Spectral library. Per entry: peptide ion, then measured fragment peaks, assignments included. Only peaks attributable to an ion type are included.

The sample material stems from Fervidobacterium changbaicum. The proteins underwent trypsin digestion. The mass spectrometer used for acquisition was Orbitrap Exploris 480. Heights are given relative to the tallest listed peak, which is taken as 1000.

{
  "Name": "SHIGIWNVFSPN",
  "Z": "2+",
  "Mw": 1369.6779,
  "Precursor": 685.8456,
  "msms": [[120.081, 202, "imm. F"], [133.061, 178, "y1"], [157.097, 97, "internal SP-CO"], [159.092, 36, "imm. W"], [185.092, 112, "internal SP"], [213.086, 96, "y2-NH3"], [225.099, 125, "b2"], [230.113, 1000, "y2"], [284.195, 29, "internal IGI"], [317.146, 177, "y3"], [338.183, 67, "b3"], [395.204, 110, "b4"], [480.294, 62, "a5"], [508.289, 141, "b5"], [694.371, 50, "b6"], [780.417, 28, "a7"], [808.411, 159, "b7"], [907.476, 171, "b8"], [1054.536, 70, "b9"], [1123.578, 46, "b10-H2O"], [1124.564, 42, "b10-NH3"], [1141.577, 50, "b10"]]
}
Confidence in the match: near certain, 99%

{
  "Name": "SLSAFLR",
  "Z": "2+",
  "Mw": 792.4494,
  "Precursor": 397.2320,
  "msms": [[120.081, 273, "imm. F"], [158.093, 25, "y1-NH3"], [173.128, 1000, "a2"], [175.119, 151, "y1"], [201.123, 113, "b2"], [271.177, 62, "y2-NH3"], [288.203, 37, "y2"], [418.243, 23, "y3-NH3"], [435.271, 80, "y3"], [506.309, 109, "y4"], [575.330, 27, "y5-H2O"], [593.340, 791, "y5"]]
}
Confidence in the match: near certain, 99%

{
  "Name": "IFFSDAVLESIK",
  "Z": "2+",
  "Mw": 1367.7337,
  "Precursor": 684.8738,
  "msms": [[120.081, 1000, "imm. F"], [129.102, 54, "y1-H2O"], [143.117, 54, "internal AV-CO"], [147.113, 65, "y1"], [171.112, 36, "internal AV"], [233.164, 860, "a2"], [261.159, 428, "b2"], [274.104, 51, "internal SDA"], [347.229, 97, "y3"], [421.170, 48, "internal FSDA"], [458.263, 71, "y4-H2O"], [476.274, 104, "y4"], [589.355, 184, "y5"], [688.421, 59, "y6"], [759.462, 149, "y7"], [874.487, 121, "y8"], [961.515, 424, "y9"], [1091.532, 50, "b10-H2O"], [1108.585, 532, "y10"], [1255.647, 96, "y11"]]
}
Confidence in the match: near certain, 99%

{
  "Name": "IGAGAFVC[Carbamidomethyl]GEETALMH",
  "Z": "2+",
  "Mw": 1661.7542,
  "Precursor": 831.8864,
  "msms": [[120.080, 555, "imm. F"], [133.043, 419, "imm. C(cam)"], [156.076, 1000, "y1"], [171.112, 376, "b2"], [257.125, 672, "internal GAGA"], [276.134, 192, "internal GAF"], [287.117, 513, "y2"], [370.208, 137, "b5"], [400.198, 213, "y3"], [471.240, 161, "y4"], [476.147, 144, "internal C[Carbamidomethyl]GEE"], [499.264, 131, "b6-H2O"], [572.286, 241, "y5"], [701.319, 131, "y6"], [887.387, 491, "y8"], [1047.418, 846, "y9"], [1146.497, 505, "y10"], [1293.567, 290, "y11"]]
}
Confidence in the match: near certain, 99%